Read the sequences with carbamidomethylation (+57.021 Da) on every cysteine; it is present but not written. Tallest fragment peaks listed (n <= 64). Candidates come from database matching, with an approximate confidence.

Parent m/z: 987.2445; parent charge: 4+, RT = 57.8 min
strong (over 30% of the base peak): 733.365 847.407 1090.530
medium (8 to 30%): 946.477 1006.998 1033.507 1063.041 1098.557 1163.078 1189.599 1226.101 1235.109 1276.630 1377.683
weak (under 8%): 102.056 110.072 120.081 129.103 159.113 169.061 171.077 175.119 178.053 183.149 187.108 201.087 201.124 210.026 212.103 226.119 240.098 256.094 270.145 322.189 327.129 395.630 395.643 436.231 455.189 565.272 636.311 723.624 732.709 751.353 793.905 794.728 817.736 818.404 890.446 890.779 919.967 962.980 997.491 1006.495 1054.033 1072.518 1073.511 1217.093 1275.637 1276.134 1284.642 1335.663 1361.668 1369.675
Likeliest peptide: GPTAKKLKTEQGGAHFSVSSLAEGSVTSVGSVNPAENFR with an M+1 precursor
Est. probability: 65%
Other candidates: GPTAKKLKTEQ(+0.98)GGAHFSVSSLAEGSVTSVGSVNPAENFR, 25%
The extra dalton could be deamidation or an isotope peak.
Source protein: X-ray repair cross-complementing protein 5 (XRCC5, P13010)
Measured neutral mass: 3944.949 Da (M+1 peak)
Fragment annotation under the best match:
imm(E)	102.06
imm(H)	110.07
imm(F)	120.08
int. SV-CO	159.11
y1	175.12
int. SV	187.11
int. AE	201.09
int. SL	201.12
int. NP	212.10
int. PTA	270.15
y2	322.19
y3	436.23
y4	565.27
y5	636.31
y6	733.37
y7	847.41
y8	946.48
y9	1033.51
y10-H2O	1072.52
y10-NH3	1073.51
y10	1090.53
y11	1189.60
y12	1276.63
y13	1377.68

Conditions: Sample from Homo sapiens. Tandem mass spectra were obtained by HCD.